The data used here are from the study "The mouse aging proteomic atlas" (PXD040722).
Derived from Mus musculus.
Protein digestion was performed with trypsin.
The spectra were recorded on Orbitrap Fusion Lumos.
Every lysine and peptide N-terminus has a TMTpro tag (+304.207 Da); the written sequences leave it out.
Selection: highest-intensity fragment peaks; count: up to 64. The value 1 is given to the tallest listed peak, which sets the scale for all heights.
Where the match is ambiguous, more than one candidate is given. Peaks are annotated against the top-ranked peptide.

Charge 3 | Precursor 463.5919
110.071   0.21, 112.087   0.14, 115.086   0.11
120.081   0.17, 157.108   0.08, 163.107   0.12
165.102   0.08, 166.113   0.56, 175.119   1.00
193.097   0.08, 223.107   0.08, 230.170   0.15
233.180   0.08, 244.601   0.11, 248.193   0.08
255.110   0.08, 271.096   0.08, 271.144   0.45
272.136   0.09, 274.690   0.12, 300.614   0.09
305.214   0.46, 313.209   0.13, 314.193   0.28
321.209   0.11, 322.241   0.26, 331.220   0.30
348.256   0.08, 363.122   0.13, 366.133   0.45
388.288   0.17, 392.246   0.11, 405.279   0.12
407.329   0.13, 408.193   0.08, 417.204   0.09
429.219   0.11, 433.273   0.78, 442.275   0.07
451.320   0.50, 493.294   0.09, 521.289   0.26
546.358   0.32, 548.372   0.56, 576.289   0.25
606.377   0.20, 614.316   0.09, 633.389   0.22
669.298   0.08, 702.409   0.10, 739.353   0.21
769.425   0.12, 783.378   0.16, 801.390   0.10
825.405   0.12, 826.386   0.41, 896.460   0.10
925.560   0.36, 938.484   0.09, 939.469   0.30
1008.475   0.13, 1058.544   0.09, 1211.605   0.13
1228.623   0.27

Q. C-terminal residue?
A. R, that is, arginine.

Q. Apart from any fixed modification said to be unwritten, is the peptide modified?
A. No, none.

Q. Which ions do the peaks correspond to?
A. 175.119 y(1) +R, 331.220 y(2) +R, 166.113 y(2)^2, 433.273 b(1) +Q, 546.358 b(2) +L, 633.389 b(3) +S, 1058.544 b(6) +YFD, 157.108 y(1)-H2O, 313.209 y(2)-H2O, 314.193 y(2)-NH3, 429.219 y(3)-NH3, 576.289 y(4)-NH3, 739.353 y(5)-NH3, 825.405 y(6)-H2O, 826.386 y(6)-NH3, 938.484 y(7)-H2O, 939.469 y(7)-NH3, 405.279 a(1), 272.136 internal-DR, 112.087 R-NH3 immonium, 120.081 F immonium, 305.214 intact tag

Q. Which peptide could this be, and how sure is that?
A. QLSYFDRR
Assignment confidence: very strong, 99%
Alternative assignments: -

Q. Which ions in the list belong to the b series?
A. b1, b2, b3 and b6.